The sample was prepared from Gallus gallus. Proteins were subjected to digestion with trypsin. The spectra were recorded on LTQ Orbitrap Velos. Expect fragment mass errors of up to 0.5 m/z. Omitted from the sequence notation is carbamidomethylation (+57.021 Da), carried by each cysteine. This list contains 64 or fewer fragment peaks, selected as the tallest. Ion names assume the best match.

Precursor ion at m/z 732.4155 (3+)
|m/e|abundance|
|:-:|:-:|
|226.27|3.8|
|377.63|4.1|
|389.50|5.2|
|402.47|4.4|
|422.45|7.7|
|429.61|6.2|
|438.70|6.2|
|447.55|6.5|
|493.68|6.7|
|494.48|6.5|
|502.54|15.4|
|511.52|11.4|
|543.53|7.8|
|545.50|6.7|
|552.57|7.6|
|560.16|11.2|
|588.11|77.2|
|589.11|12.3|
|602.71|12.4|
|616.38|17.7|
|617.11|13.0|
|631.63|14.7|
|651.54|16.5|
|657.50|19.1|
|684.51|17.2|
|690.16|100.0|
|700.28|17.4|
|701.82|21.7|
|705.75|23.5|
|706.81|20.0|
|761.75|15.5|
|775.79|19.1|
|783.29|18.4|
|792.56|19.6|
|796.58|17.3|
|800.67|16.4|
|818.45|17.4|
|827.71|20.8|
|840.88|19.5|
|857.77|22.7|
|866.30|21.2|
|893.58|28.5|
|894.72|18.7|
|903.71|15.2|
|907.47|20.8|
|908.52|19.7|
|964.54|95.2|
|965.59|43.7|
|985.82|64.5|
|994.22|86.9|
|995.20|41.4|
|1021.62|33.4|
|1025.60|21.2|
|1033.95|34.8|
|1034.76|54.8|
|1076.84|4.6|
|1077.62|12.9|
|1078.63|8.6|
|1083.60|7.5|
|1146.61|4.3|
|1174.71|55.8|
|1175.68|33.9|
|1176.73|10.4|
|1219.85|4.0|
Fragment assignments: 690.16 is y18^3+, 964.54 is y8, 588.11 is y10^2+, 985.82 is y17^2+, 1174.71 is y10, 965.59 is y8 13C, 1033.95 is y18^2+, 1175.68 is y10 13C, 1021.62 is b9, 893.58 is b8, 907.47 is y7, 792.56 is b7, 657.50 is y17^3+, 894.72 is b8 13C, 783.29 is b14^2+, 616.38 is b11^2+, 502.54 is b9-18^2+, 1077.62 is y9, 511.52 is b9^2+, 560.16 is b10^2+ or b15^3+, 1078.63 is y9 13C, 422.45 is b4, 447.55 is b8^2+, 226.27 is b2
Best candidate: KPPVKELTQPIGFELEIEK
Conf.: 99%
PTMs: none
Formula: C102H167N23O30
Calculated monoisotopic mass: 2194.2249 Da
Intensity explained: 53%
Observed mass: 2194.225 Da
Residues the ladder does not order: P3-V4, K5-L7, F13-E14, L15-K19